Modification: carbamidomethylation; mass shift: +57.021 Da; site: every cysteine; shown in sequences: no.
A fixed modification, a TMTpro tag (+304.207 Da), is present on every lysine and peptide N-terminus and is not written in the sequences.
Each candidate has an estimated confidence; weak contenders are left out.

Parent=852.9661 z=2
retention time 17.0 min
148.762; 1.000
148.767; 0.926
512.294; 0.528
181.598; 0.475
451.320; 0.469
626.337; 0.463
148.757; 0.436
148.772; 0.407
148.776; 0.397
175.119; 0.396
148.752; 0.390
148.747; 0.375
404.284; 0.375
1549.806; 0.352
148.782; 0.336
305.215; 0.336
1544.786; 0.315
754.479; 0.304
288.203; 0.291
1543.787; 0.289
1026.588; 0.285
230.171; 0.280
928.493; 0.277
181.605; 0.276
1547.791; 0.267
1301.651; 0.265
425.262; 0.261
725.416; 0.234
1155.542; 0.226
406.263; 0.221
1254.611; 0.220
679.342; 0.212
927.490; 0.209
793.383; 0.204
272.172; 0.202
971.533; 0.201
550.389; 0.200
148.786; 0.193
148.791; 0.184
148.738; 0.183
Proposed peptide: VCDNGTGFVK
Certainty: 99%
Chemical formula: C62[13C]14H123N15[15N]4O22S
Theoretical neutral mass: 1703.9162 Da
Backbone bonds with an ion: 6 of 9
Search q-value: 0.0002
Cleavage: one end was not made by the enzyme
Order taken from the database: C2-D3, G5-T6, G7-F8
Marked peaks: 451.320 is y1 | 404.284 is b1 | 305.215 is intact tag | 754.479 is y4 | 1026.588 is y7 | 1301.651 is y9 | 1155.542 is b8 | 1254.611 is b9 | 679.342 is b3 | 793.383 is b4 | 550.389 is y2

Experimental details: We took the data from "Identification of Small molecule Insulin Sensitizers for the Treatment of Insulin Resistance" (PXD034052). Taxon: Mus musculus. Conditions of this sample: multiplex: pooled TMTpro-16plex channels of mixed experimental conditions. Proteins were digested with trypsin. Note that the data were acquired on Orbitrap Eclipse with HCD fragmentation.